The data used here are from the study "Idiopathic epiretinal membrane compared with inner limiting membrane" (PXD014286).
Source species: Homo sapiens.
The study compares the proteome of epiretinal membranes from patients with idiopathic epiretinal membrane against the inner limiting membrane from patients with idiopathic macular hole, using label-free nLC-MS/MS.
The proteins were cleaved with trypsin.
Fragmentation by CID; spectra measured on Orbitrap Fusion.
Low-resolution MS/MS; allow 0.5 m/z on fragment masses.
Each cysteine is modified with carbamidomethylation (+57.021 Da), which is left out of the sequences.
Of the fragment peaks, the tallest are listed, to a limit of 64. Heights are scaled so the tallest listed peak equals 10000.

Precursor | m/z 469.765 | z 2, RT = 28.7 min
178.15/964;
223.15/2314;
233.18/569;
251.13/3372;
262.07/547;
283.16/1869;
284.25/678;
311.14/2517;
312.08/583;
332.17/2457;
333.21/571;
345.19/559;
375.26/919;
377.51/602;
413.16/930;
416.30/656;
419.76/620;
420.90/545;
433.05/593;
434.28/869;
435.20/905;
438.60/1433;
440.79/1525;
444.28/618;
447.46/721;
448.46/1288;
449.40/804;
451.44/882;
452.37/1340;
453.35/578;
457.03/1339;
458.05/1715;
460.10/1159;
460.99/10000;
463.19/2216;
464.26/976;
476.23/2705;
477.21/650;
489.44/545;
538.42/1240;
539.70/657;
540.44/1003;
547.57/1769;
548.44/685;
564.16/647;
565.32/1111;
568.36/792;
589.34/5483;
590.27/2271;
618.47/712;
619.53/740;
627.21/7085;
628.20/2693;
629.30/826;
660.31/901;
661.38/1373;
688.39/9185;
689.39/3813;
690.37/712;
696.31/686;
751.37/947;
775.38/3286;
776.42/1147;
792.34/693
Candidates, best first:
#1 YSVLTIDK (99%)
Mods: none
Bonds covered: 7 of 7
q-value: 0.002
Protein: Vascular endothelial growth factor receptor 1 (FLT1, P17948)
Position in protein: 293-300
Precursor neutral mass: 937.515 Da
Stretches of unproven order: none
Fragment ions:
| m/z | ion |
|---|---|
| 223.15 | a2 |
| 233.18 | b2-H2O |
| 251.13 | b2 |
| 262.07 | y2 |
| 332.17 | b3-H2O |
| 375.26 | y3 |
| 435.20 | a4 |
| 460.99 | precursor-H2O++ |
| 463.19 | b4 |
| 476.23 | y4 |
| 477.21 | y4 13C |
| 564.16 | b5 |
| 589.34 | y5 |
| 590.27 | y5 13C |
| 688.39 | y6 |
| 689.39 | y6 13C |
| 775.38 | y7 |
| 776.42 | y7 13C |
| 792.34 | b7 |